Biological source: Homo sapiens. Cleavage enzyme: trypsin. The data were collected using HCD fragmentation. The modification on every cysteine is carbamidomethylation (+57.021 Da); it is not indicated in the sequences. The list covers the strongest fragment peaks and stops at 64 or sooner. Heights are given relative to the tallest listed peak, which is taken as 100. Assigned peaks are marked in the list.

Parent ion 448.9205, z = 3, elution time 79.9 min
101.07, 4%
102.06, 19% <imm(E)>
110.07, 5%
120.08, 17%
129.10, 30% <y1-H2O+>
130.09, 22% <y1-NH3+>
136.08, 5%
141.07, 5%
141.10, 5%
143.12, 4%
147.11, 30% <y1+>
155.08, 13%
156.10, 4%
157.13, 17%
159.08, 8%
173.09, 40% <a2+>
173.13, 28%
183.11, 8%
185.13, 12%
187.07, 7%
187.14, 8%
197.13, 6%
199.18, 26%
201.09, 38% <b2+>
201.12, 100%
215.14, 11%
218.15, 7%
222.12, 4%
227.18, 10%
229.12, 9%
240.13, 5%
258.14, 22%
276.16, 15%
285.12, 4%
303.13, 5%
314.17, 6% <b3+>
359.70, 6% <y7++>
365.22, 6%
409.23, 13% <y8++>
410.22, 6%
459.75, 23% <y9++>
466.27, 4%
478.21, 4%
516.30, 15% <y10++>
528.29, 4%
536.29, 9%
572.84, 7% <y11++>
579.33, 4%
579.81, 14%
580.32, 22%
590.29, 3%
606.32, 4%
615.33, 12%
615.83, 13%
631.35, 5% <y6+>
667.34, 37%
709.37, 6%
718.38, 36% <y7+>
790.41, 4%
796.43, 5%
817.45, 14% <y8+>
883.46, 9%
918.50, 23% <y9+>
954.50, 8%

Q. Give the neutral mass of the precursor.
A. 1343.740 Da. Working: subtract the proton mass 1.00728 from the m/z, then multiply by 3.

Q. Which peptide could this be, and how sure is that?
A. AEIITVSDGRGVK
Estimated confidence: 0.99

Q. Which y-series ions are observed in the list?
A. y1, y6, y7, y8, y9, y10 and y11.

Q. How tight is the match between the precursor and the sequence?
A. Since the calculated m/z is 448.9209, the error works out to -0.9 ppm.